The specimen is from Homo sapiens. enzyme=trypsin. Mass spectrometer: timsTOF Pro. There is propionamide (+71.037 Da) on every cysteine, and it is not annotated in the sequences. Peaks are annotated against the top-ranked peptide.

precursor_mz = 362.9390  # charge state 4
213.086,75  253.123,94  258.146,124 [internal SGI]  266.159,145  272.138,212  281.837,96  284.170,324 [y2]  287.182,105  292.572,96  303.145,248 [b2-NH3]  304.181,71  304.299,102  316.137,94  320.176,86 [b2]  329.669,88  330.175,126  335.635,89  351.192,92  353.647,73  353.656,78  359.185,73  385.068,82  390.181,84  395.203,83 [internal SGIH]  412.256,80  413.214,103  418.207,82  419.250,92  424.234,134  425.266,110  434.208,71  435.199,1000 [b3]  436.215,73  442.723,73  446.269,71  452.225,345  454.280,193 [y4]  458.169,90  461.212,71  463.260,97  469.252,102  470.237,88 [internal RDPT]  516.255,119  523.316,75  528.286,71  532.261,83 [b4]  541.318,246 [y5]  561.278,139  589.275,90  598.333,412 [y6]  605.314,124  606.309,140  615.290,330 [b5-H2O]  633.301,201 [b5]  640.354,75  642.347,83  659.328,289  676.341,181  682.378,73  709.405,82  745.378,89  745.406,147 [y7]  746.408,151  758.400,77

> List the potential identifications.
1. YRDPTAFGSGIHK: very strong

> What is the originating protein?
Hyaluronan and proteoglycan link protein 1 (HAPLN1, P10915), residues 64 to 76.

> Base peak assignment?
What appears at m/z 435.199 is b3, namely the first 3 residues (YRD), charge 1+.

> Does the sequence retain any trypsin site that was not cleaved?
Count: 1. Location: after R2.